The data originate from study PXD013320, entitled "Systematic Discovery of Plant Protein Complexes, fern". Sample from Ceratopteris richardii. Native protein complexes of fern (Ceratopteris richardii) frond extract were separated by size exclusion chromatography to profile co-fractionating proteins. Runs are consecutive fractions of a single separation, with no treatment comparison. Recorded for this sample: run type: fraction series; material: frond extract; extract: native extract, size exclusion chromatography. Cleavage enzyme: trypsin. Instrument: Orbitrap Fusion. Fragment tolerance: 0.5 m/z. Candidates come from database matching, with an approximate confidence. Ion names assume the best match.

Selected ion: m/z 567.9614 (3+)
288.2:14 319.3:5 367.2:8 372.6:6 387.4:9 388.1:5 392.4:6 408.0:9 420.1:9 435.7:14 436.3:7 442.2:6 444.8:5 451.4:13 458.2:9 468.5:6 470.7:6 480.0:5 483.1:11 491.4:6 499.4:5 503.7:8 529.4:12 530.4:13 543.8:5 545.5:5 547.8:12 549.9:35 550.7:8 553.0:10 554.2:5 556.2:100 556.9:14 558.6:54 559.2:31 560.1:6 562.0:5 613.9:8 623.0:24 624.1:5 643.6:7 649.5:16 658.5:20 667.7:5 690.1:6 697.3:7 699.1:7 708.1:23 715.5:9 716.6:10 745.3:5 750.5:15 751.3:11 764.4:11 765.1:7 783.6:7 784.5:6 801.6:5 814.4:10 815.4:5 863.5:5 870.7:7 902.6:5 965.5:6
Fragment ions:
288.2  y2 +IR
387.4  y3 +V
458.2  y4 +A
529.4  y5 +A
643.6  y6 +N
801.6  y8 +GT
444.8  y9 2+ +S
814.4  b8
408.0  b8 2+
451.4  b9 2+ +S
530.4  b11 2+ +GT
623.0  b13 2+ +NA
658.5  b14 2+ +A
708.1  b15 2+ +V
764.4  b16 2+ +I
613.9  b13-H2O 2+
649.5  b14-H2O 2+
715.5  a7
815.4  b8 iso1
ID: NHVFTSGASGTNAAVIR, probability 99%
Modified residues: none; Elemental formula: C72H116N24O24; Error: +1.7 ppm; Intensity explained: 30%; Cleavages seen: 8 of 16; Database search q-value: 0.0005; From protein: Uncharacterized protein (KP509_13G094200, A0A8T2TI35); Residues: 166-182; Stretches of unproven order: N1-A8, G10-T11